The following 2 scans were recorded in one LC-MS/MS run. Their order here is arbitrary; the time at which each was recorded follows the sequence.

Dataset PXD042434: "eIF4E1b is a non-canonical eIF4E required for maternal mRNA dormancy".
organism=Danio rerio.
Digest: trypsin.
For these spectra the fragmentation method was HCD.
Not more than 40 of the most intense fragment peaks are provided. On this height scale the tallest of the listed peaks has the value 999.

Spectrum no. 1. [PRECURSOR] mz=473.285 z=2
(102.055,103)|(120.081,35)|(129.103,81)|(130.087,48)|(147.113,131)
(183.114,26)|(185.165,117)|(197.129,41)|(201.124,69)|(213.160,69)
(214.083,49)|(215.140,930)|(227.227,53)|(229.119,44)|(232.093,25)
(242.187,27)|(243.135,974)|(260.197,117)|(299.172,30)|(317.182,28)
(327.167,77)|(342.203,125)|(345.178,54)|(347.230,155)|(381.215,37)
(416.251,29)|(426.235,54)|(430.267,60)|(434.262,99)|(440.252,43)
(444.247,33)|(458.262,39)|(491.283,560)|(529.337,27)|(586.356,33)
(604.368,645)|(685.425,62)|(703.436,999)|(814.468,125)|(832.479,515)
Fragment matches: y1 +K at 147.113 | y2 +L at 260.197 | y3 +S at 347.230 | y4 +S at 434.262 | y5 +G at 491.283 | y6 +L at 604.368 | y7 +V at 703.436 | y8 +E at 832.479 | b2 +IE at 243.135 | b3 +V at 342.203 | y1-H2O at 129.103 | y1-NH3 at 130.087 | y2-H2O at 242.187 | y4-H2O at 416.251 | y6-H2O at 586.356 | y7-H2O at 685.425 | y8-H2O at 814.468 | a2 at 215.140 | internal-SL-H2O at 183.114 | internal-VL-CO at 185.165 | internal-SL at 201.124 | internal-VL at 213.160 | internal-GSS-H2O at 214.083 | internal-EV at 229.119 | internal-GSS at 232.093 | internal-LGSS at 345.178 | immonium E at 102.055
Assignment: IEVLGSSLK
Est. probability: 0.99
Recorded at 57.0 min

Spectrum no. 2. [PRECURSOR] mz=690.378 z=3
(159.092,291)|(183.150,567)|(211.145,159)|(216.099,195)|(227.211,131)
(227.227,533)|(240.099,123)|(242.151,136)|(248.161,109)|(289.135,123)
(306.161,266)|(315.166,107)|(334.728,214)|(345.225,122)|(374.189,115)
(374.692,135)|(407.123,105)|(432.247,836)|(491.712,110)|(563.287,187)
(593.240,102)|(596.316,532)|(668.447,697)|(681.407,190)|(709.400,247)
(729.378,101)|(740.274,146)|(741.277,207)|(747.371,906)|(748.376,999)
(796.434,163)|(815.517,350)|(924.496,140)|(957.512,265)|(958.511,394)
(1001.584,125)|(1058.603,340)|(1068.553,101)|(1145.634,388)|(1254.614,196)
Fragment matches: y3 +LGR at 345.225 | y6 +PLI at 668.447 | y6++ at 334.728 | y7 +F at 815.517 | y9 +GE at 1001.584 | y10 +G at 1058.603 | y11 +S at 1145.634 | b5 at 596.316 | b6 +I at 709.400 | b7 +S at 796.434 | b8 +Q at 924.496 | b10 +SG at 1068.553 | b11++ +G at 563.287 | b12 +E at 1254.614 | a6 at 681.407 | internal-NIS at 315.166
Assignment: RDPLNISQSGGEFPLILGR
Est. probability: 0.99
Probably co-isolated: WFGSDM(ox)LQQPLPSMPSTK (3+), giving y2 at 248.161 | y4 at 432.247 | b5 at 593.240 | b6 at 740.274 | y7 at 747.371 | y9 at 957.512
Recorded at 95.2 min